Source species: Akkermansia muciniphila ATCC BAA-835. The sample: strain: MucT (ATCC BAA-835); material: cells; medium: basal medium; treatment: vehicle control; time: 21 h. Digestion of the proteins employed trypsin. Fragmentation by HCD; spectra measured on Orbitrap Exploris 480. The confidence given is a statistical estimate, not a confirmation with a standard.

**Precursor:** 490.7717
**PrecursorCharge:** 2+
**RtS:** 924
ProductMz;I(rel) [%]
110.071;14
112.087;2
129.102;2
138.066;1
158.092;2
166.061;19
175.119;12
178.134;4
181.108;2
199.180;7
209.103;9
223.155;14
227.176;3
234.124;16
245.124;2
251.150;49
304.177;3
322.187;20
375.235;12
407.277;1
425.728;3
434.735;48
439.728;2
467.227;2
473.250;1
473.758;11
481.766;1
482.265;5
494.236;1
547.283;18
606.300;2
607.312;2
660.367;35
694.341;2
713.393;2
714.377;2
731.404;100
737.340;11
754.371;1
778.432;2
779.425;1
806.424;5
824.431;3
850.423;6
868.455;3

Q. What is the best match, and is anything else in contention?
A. LLMRYER (90%)

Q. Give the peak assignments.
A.
175.119 y1
737.340 y5-NH3
199.180 a2
850.423 y6-NH3
806.424 b6
227.176 b2
606.300 y4-NH3
778.432 a6
467.227 y3
112.087 immonium R-NH3
158.092 y1-NH3
481.766 parent-H2O++
754.371 y5